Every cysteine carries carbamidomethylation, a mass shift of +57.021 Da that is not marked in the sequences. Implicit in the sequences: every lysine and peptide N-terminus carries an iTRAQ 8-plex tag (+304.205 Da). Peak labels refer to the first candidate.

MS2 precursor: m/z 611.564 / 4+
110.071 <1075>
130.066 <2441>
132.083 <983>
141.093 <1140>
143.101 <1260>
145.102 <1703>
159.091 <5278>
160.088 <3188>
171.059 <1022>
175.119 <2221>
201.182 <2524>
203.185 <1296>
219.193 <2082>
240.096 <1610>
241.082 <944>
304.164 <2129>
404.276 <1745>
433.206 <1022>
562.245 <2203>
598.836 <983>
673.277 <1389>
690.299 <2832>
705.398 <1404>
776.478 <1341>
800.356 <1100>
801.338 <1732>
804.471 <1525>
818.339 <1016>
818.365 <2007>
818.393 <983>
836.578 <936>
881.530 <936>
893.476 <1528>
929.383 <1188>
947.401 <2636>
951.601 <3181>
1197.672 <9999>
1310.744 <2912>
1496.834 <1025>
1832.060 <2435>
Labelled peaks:
y1 175.119
y2 304.164
y3 433.206
y4 562.245
y5 690.299
y6 818.365
y7 947.401
b1 404.276
b2 836.578
b3 951.601
b5 1197.672
b6 1310.744
b7 1496.834
y5-NH3 673.277
y6-H2O 800.356
y6-NH3 801.338
y7-H2O 929.383
immonium W 159.091
Suggested sequence: VKDMDLWEQQEEER 99%
Calculated monoisotopic mass: 2442.2310 Da
Explained intensity: 58%
Bonds covered: 12 of 13
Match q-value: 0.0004
Organism: Mus musculus
Precursor neutral mass: 2442.227 Da

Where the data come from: Sample: Mus musculus. Conditions of this sample: material: cultured fibroblast cells; time: 24 h treatment; medium: DMEM with 10% fetal bovine serum; mixed in run: normal NIH-3T3 and Ras-transformed NIH-3T3 cells treated with vehicle (DMSO), geldanamycin, PU-H71 or pochoxime A. Digestion of the proteins employed trypsin. MS instrument: TripleTOF 5600.